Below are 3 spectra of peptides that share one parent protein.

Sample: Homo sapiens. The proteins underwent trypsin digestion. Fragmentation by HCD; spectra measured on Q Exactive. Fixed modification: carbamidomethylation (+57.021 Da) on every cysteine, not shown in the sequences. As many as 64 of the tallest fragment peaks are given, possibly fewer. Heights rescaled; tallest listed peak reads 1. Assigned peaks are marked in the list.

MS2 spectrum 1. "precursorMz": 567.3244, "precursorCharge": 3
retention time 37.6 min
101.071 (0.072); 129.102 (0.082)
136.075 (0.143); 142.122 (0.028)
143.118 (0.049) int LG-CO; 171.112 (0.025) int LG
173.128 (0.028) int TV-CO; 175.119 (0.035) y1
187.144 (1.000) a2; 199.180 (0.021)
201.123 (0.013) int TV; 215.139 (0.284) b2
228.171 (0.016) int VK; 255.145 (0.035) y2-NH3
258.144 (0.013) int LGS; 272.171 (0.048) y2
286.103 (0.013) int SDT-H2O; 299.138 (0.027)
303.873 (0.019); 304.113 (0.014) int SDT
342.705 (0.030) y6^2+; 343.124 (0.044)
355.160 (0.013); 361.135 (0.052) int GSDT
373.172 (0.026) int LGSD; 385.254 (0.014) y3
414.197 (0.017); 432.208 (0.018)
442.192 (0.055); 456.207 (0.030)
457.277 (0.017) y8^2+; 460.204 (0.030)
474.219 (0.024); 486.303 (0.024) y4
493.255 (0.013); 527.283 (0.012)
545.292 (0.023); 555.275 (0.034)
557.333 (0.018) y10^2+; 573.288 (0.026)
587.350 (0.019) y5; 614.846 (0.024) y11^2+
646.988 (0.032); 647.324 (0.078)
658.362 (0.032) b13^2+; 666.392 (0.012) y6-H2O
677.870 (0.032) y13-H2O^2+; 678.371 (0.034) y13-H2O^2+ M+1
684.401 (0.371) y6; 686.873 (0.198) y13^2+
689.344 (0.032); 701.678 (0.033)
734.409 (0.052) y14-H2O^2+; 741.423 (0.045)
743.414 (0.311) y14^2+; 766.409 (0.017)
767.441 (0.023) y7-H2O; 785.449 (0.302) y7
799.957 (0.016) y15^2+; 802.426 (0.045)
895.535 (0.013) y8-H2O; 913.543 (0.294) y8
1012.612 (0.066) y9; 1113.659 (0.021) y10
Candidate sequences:
#1 TLLGSDTVKTPTTLPR - almost certain, 99%

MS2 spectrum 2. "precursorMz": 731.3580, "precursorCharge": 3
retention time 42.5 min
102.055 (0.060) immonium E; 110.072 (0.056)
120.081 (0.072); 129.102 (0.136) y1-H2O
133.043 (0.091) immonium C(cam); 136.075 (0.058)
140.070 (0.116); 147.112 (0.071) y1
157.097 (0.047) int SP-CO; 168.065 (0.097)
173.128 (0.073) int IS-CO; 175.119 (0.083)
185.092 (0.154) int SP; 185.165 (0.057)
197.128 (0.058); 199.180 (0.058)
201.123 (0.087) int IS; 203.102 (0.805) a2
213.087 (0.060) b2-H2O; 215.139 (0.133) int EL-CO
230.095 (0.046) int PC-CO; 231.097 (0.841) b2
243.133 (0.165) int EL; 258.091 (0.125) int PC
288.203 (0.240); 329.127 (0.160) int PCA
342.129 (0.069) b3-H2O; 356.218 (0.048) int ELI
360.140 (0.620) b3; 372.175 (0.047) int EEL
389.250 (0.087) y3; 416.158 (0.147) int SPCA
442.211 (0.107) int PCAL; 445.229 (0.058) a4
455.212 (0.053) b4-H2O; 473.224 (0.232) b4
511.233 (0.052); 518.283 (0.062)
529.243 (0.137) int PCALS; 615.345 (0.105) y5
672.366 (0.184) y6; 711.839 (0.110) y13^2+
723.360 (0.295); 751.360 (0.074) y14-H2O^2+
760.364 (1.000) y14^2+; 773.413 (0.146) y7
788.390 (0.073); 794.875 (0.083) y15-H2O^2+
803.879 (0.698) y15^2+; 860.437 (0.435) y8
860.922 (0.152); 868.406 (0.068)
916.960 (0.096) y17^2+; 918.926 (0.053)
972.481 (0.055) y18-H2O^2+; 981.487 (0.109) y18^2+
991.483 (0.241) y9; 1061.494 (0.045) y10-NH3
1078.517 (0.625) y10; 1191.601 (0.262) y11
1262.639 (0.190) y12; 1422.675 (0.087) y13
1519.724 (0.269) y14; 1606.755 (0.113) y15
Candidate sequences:
#1 TEELISPCALSMSTGPENKK - almost certain, 99%

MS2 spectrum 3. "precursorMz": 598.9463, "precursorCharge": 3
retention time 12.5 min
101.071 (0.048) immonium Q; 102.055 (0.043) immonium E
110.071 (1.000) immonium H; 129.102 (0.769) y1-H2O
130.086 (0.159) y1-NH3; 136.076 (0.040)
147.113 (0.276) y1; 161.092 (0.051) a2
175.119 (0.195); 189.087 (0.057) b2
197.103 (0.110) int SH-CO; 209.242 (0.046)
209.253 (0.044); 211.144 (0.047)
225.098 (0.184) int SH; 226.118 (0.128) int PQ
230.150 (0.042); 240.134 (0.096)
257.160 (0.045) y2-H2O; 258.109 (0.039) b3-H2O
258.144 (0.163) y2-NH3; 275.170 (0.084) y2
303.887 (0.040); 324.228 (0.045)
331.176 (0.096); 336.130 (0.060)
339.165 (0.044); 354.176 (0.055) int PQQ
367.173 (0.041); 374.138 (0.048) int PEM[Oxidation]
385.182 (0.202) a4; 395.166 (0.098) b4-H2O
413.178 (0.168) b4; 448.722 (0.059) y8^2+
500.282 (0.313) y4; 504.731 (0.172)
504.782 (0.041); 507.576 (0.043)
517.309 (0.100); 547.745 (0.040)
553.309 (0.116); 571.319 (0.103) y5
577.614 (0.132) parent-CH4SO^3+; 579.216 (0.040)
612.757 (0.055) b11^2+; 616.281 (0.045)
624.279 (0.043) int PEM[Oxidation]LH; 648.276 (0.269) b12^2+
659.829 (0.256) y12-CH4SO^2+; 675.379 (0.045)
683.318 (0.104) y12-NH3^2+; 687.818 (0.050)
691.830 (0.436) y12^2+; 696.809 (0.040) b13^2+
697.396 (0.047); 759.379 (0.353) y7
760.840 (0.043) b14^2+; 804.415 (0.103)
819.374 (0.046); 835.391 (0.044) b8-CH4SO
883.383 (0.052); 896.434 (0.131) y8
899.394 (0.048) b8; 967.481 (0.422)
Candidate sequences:
#1 TSSHPEM[Oxidation]LHGMAPQQK - almost certain, 99%

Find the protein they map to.
Muscular LMNA-interacting protein (MLIP, Q5VWP3).

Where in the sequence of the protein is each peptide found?
TSSHPEMLHGMAPQQK (197-212), TEELISPCALSMSTGPENKK (718-737), TLLGSDTVKTPTTLPR (825-840).

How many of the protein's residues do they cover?
5% (52 of 993 residues).